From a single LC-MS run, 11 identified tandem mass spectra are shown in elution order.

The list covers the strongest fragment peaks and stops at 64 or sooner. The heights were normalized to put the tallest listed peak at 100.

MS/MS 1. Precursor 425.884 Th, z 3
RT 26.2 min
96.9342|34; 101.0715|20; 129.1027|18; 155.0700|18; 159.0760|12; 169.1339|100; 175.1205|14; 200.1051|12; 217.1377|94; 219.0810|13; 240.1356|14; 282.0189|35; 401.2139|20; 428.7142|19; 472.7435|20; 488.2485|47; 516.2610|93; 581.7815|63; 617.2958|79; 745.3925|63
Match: IMSAQKESPER
Estimated confidence: 99%
Matched intensity: 72%
Fragment assignments: 101.0715: immonium Q, 159.0760: SA internal, 175.1205: y1, 200.1051: AQ internal, 217.1377: a2, 219.0810: MS internal, 401.2139: y3, 428.7142: y7-NH3++, 472.7435: y8++, 488.2485: y4, 516.2610: y9++, 581.7815: y10++, 617.2958: y5, 745.3925: y6

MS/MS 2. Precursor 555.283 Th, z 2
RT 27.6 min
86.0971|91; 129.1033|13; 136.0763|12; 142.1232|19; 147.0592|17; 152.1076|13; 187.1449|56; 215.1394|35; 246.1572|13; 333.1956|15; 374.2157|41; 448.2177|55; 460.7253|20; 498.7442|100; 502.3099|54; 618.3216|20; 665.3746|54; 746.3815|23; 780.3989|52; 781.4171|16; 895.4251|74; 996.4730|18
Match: LTDDYKQAR
Estimated confidence: 99%
Matched intensity: 83%
Fragment assignments: 86.0971: immonium L/I, 136.0763: immonium Y, 187.1449: a2, 215.1394: b2, 246.1572: y2, 333.1956: y5++, 374.2157: y3, 448.2177: y7++, 498.7442: y8++, 502.3099: y4, 665.3746: y5, 780.3989: y6, 895.4251: y7, 996.4730: y8

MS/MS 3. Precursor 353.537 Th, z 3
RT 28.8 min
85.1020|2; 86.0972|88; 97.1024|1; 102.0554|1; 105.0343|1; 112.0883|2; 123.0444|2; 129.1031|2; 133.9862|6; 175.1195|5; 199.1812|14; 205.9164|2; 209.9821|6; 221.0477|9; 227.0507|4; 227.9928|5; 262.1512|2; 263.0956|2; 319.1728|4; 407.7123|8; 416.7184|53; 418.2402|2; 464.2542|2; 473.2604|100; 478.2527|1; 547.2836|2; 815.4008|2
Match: IIEREVGSR
Estimated confidence: 99%
Matched intensity: 86%
Fragment assignments: 86.0972: immonium L/I, 102.0554: immonium E, 112.0883: immonium R-NH3, 175.1195: y1, 199.1812: a2, 262.1512: y2, 319.1728: y3, 407.7123: y7-H2O++, 416.7184: y7++, 418.2402: y4, 464.2542: y8-H2O++, 473.2604: y8++, 547.2836: y5, 815.4008: y7-NH3

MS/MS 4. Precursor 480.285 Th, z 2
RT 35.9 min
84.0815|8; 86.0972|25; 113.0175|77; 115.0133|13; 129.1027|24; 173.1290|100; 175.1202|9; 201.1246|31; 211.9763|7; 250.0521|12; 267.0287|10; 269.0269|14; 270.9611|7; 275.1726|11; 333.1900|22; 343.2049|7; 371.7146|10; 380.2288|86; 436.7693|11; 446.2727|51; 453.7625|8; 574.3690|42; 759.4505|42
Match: SLGQKLASR
Estimated confidence: 99%
Matched intensity: 71%
Fragment assignments: 84.0815: immonium K-NH3, 86.0972: immonium L/I, 173.1290: a2, 175.1202: y1, 201.1246: b2, 333.1900: y3, 343.2049: y6-NH3++, 371.7146: y7-NH3++, 380.2288: y7++, 436.7693: y8++, 446.2727: y4, 574.3690: y5, 759.4505: y7

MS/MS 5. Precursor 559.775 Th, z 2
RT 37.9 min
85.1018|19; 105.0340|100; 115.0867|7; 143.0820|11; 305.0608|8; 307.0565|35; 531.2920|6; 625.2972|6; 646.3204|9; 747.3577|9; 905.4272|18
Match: AAAGTTDLADGR
Estimated confidence: 90%
Matched intensity: 26%
Fragment assignments: 115.0867: a2, 143.0820: b2, 531.2920: y5, 646.3204: y6, 747.3577: y7, 905.4272: y9

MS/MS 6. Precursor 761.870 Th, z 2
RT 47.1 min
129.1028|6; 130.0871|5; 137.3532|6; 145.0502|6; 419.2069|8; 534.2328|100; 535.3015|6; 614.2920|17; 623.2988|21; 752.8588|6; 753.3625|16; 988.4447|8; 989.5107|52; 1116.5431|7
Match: RFDDPQTQKEMK
Estimated confidence: 90%
Matched intensity: 96%
Fragment assignments: 129.1028: y1-H2O, 130.0871: y1-NH3, 419.2069: b3, 534.2328: b4, 535.3015: y4, 614.2920: b10-H2O++, 623.2988: b10++, 752.8588: precursor-H2O++, 753.3625: precursor-NH3++, 988.4447: b8, 989.5107: y8, 1116.5431: b9

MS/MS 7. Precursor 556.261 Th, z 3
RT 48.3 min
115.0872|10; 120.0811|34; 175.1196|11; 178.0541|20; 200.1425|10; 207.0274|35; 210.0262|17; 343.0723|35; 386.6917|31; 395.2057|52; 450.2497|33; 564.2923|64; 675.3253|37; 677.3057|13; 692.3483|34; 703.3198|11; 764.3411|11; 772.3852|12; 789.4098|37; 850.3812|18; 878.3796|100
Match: FDRSGGGSGGPQNFQR
Estimated confidence: 90%
Matched intensity: 78%
Fragment assignments: 120.0811: immonium F, 175.1196: y1, 386.6917: y6-NH3++, 395.2057: y6++, 450.2497: y3, 564.2923: y4, 675.3253: y5-NH3, 677.3057: b7, 692.3483: y5, 764.3411: b8, 772.3852: y6-NH3, 789.4098: y6, 850.3812: a10, 878.3796: b10

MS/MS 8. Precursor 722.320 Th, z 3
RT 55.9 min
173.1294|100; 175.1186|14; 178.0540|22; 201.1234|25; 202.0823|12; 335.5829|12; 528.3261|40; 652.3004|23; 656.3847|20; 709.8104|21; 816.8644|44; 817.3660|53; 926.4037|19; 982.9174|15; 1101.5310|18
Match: SLNSMDVDSDSENDQPQKR
Estimated confidence: 90%
Matched intensity: 88%
Fragment assignments: 173.1294: a2, 175.1186: y1, 201.1234: b2, 202.0823: NS internal, 528.3261: y4, 652.3004: y11++, 656.3847: y5, 709.8104: y12++, 816.8644: y14++, 817.3660: y14++ M+1, 982.9174: y17++, 1101.5310: y9

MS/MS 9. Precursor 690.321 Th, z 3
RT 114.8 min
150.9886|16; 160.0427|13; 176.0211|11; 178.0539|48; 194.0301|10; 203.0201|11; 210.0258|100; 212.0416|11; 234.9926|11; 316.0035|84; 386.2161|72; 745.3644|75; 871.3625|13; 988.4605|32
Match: FGMEKYDPINEPFDPNR
Estimated confidence: 90%
Matched intensity: 38%
Fragment assignments: 386.2161: y3, 745.3644: y6, 871.3625: b7, 988.4605: y8

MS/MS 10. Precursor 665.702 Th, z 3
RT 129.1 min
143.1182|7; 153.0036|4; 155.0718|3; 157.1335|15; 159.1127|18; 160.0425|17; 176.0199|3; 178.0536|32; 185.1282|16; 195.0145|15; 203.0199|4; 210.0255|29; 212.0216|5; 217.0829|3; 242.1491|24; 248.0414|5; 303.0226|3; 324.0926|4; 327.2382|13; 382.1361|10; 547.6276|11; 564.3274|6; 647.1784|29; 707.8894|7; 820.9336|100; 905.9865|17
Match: ALGIPETADEAEALGIIRR
Estimated confidence: 90%
Matched intensity: 46%
Fragment assignments: 157.1335: a2, 185.1282: b2, 242.1491: b3, 564.3274: y10++, 707.8894: y13++, 820.9336: y15++, 905.9865: y17++

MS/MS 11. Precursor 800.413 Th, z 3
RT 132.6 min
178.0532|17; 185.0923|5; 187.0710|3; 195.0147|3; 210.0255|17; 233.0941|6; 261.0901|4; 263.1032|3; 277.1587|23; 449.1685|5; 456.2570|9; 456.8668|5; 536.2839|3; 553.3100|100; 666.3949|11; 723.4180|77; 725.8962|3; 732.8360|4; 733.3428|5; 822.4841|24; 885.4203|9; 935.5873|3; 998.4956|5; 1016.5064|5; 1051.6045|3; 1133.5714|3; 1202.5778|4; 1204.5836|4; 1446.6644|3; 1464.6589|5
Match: EMATDNKLLGEFDLVGIPPSPR
Estimated confidence: 90%
Matched intensity: 84%
Fragment assignments: 185.0923: PS internal, 187.0710: GE internal, 233.0941: a2, 261.0901: b2, 263.1032: FD internal, 277.1587: y5++, 449.1685: GEFD internal, 456.2570: y4, 536.2839: y5-NH3, 553.3100: y5, 666.3949: y6, 723.4180: y7, 732.8360: b13++, 733.3428: b13++ M+1, 822.4841: y8, 885.4203: b8-H2O, 998.4956: b9-H2O, 1016.5064: b9, 1202.5778: b11, 1446.6644: b13-H2O, 1464.6589: b13

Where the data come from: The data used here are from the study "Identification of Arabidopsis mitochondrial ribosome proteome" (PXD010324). The sample was obtained from Arabidopsis thaliana. Sample details: material: purified mitochondria from flowers; dose: 100 mM KCl. The enzyme used for digestion was trypsin. Which instrument? Q Exactive.